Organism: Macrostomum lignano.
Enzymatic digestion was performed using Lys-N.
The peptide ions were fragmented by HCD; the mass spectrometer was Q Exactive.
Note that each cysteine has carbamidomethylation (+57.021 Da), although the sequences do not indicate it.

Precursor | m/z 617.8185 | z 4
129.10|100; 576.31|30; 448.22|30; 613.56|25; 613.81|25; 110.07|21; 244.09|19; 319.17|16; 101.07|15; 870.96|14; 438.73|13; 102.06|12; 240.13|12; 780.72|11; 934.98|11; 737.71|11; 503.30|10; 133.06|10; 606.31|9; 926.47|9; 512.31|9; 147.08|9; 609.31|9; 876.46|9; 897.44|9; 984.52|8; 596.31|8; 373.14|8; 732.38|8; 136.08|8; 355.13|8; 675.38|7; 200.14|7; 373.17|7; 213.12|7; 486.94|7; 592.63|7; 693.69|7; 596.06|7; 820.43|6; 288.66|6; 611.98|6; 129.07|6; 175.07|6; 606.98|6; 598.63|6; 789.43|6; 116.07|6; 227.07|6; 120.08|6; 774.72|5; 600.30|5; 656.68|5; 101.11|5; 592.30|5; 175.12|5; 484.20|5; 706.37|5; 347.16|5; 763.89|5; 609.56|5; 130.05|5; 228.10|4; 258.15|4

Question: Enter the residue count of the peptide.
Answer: It has 21 residues.

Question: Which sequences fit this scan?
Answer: KEDQVQTIDRLHESNVKEGRS, firm

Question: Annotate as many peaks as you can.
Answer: 101.07 immonium Q, 101.11 a(1), 102.06 immonium E, 110.07 immonium H, 240.13 b(2)-H2O, 244.09 DQ internal, 258.15 b(2), 288.66 y(5)^2, 319.17 y(3), 355.13 EDQ-H2O internal, 373.14 EDQ internal, 373.17 b(3), 438.73 y(8)^2, 448.22 y(4), 484.20 b(4)-NH3, 576.31 y(5), 598.63 b(15)^3, 600.30 b(5), 613.56 precursor-NH3^4, 613.81 precursor-NH3^4 isotope, 656.68 y(17)^3, 675.38 y(6), 706.37 y(12)^2, 732.38 b(12)^2, 737.71 y(19)^3, 763.89 y(13)^2, 780.72 y(20)^3, 789.43 y(7), 820.43 y(14)^2, 870.96 y(15)^2, 876.46 y(8), 897.44 b(15)^2, 926.47 y(16)-NH3^2, 934.98 y(16)^2, 984.52 y(17)^2

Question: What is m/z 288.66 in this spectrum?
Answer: The ion observed at m/z 288.66 is y(5)^2. It represents the last 5 residues (KEGRS), charge 2+.

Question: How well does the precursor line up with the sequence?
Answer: Theoretical m/z = 617.8177, thus error = +1.4 ppm.

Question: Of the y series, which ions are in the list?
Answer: y3, y4, y5, y6, y7, y8, y12, y13, y14, y15, y16, y17, y19 and y20.